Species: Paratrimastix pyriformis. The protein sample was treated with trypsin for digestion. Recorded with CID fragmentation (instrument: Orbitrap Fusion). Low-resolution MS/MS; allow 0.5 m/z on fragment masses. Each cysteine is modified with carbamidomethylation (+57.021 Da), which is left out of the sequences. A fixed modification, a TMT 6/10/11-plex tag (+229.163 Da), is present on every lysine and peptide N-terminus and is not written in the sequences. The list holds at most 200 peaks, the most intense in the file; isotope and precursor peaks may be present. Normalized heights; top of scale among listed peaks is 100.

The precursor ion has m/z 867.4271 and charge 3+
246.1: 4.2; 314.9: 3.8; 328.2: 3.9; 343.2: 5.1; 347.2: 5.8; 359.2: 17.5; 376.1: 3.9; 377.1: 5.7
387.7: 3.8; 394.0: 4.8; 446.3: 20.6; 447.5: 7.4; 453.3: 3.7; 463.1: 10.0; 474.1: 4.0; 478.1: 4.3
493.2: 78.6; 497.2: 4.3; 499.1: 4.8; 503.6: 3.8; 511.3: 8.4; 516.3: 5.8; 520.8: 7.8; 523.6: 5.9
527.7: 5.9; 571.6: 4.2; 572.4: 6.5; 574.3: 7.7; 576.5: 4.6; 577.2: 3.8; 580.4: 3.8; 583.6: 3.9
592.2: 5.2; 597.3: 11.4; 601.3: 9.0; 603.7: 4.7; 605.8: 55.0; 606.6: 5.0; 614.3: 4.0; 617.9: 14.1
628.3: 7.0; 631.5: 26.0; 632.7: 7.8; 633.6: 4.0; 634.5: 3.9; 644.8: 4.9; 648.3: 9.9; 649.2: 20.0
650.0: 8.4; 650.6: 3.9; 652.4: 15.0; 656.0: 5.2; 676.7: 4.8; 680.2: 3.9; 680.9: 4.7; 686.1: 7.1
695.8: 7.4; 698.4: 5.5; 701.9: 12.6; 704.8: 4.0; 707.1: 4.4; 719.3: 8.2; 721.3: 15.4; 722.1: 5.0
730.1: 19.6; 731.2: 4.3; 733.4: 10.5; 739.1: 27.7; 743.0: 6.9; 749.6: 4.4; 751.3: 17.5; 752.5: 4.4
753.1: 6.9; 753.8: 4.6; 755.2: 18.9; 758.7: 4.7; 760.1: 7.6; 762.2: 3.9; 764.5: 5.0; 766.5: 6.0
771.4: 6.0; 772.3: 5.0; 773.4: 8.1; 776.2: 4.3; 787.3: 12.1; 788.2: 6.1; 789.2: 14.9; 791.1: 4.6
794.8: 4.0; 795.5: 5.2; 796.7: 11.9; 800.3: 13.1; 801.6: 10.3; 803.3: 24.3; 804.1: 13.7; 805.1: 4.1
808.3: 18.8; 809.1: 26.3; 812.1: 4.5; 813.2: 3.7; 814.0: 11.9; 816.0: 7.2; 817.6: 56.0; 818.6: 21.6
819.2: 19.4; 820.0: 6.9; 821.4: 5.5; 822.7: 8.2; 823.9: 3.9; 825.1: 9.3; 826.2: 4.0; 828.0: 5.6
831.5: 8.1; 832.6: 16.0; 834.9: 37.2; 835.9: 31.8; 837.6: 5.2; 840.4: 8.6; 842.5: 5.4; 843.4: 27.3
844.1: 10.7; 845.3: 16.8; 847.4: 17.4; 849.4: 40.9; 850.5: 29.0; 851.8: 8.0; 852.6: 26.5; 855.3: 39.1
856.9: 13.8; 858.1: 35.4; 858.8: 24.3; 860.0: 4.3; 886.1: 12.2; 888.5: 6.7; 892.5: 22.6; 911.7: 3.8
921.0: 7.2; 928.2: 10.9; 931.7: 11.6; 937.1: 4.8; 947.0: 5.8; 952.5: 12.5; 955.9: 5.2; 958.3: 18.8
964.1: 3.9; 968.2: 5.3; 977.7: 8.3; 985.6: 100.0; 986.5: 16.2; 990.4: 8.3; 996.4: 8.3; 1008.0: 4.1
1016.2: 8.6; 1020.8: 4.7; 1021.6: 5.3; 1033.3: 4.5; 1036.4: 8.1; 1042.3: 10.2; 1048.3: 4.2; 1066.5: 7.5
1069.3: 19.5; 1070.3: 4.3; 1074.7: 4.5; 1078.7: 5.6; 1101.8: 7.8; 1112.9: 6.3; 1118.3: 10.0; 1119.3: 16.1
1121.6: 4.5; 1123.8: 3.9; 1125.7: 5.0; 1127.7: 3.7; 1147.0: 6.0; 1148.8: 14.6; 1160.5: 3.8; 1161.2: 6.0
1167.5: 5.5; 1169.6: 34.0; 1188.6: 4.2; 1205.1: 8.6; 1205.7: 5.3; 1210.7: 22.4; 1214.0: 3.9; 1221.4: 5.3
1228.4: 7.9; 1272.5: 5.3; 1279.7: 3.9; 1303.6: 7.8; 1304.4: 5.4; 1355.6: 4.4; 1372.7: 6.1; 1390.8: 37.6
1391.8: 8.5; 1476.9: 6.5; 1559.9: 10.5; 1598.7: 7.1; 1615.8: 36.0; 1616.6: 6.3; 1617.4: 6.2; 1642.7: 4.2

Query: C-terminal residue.
Arginine (R)

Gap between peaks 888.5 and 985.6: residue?
With a residue mass of 97.1, proline (P) matches the gap of 97.1.

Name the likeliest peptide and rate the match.
TGTQIIDDDDSPQPAGEGGASLAR
Match probability: 99%

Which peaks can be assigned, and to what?
- y3, 359.2
- y4, 446.3
- y11(2+), 493.2
- y13(2+), 605.8
- y7, 631.5
- y7 M+1, 632.7
- y9, 817.6
- y9 M+1, 818.6
- b14(2+), 856.9
- y10, 888.5
- b15(2+), 892.5
- y11, 985.6
- y11 M+1, 986.5
- y13, 1210.7
- b10, 1303.6
- b11, 1390.8
- b11 M+1, 1391.8
- b13, 1615.8
- b13 M+1, 1616.6
- y17, 1642.7

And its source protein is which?
PPM-type phosphatase domain-containing protein (PAPYR_5329, A0ABQ8UMV2), residues 408 to 431.

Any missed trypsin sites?
None were missed.

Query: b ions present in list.
b10, b11, b13, b14 and b15.

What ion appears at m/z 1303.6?
The peak at m/z 1303.6 is assigned to b10, which represents the first 10 residues (TGTQIIDDDD), charge 1+.